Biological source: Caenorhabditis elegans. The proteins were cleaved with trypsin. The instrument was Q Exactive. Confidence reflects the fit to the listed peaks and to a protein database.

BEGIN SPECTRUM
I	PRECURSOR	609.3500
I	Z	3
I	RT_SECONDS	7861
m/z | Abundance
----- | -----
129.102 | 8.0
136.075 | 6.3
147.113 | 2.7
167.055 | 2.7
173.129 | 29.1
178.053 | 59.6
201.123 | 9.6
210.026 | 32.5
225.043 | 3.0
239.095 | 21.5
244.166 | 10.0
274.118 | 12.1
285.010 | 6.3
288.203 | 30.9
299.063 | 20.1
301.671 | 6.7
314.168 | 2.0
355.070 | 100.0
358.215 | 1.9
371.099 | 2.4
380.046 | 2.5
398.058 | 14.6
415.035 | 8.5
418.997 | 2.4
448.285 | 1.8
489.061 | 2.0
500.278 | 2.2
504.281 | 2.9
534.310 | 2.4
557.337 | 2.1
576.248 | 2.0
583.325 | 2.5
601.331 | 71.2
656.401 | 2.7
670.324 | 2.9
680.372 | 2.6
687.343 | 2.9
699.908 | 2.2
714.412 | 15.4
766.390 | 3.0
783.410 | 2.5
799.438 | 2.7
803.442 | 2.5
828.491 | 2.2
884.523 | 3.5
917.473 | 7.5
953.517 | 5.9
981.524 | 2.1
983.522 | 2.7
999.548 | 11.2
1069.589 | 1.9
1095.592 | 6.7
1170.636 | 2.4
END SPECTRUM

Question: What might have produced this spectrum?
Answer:
1. SILDKVTANGLLPTDLR, 99%

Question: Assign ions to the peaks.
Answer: a2 at 173.129, b2 at 201.123, y2 at 288.203, b10^2 at 500.278, y4 at 504.281, b5 at 557.337, y5-18 at 583.325, y5 at 601.331, b6 at 656.401, y6 at 714.412, b8 at 828.491, y8 at 884.523, b10-18 at 981.524, b10 at 999.548, y10 at 1069.589, b11-17 at 1095.592, y11 at 1170.636

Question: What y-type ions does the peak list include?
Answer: y2, y4, y5, y6, y8, y10 and y11.

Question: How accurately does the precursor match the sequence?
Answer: Compared with the calculated m/z (609.3509), the error amounts to -1.5 ppm.